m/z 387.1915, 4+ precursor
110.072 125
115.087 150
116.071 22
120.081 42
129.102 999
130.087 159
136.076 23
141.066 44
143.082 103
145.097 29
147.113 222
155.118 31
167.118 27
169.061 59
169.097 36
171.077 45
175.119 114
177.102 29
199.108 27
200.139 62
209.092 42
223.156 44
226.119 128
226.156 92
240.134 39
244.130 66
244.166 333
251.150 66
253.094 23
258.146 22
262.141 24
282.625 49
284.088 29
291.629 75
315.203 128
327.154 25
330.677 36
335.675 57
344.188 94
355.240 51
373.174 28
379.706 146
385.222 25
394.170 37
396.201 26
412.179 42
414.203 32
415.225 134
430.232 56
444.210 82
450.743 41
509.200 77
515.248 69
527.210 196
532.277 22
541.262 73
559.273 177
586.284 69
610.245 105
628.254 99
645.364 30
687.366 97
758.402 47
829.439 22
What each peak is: 147.113 = y1, 244.166 = y2, 315.203 = y3, 430.232 = y4, 559.273 = y5, 687.366 = y6, 344.188 = y6^2, 758.402 = y7, 379.706 = y7^2, 829.439 = y8, 415.225 = y8^2, 450.743 = y9^2, 129.102 = y1-H2O, 130.087 = y1-NH3, 226.156 = y2-H2O, 541.262 = y5-H2O, 335.675 = y6-NH3^2, 169.061 = b2-H2O, 284.088 = b3-H2O, 412.179 = b4-H2O, 527.210 = b5-H2O, 628.254 = b6-H2O, 115.087 = int AA-CO, 143.082 = int AA, 169.097 = int AP, 200.139 = int AK, 240.134 = int KE-H2O, 244.130 = int DK, 258.146 = int KE, 373.174 = int KED, 444.210 = int AKED
Leading candidate: EGDKDTAAAKEDAPK
Assignment confidence: confident
Modified residues: none
Chemical formula: C63H104N18O27
Calculated monoisotopic mass: 1544.7318 Da
Precursor mass error: +3.3 ppm
Bonds covered: 9 of 14
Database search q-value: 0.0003
Protein: Brain abundant membrane attached signal protein 1 (BASP1, A0ABI7YMM6)
Location: 94-108
Taxon: Felis catus
Residues the ladder does not order: E1-T6

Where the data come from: The sample was sourced from Felis catus. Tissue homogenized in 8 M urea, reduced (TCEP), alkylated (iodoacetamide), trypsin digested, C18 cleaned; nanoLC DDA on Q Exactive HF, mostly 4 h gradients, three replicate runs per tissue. The sample: material: brain tissue; health: healthy. Digestion enzyme: trypsin. Mass spectrometer: Q Exactive HF. Fragmentation method: HCD.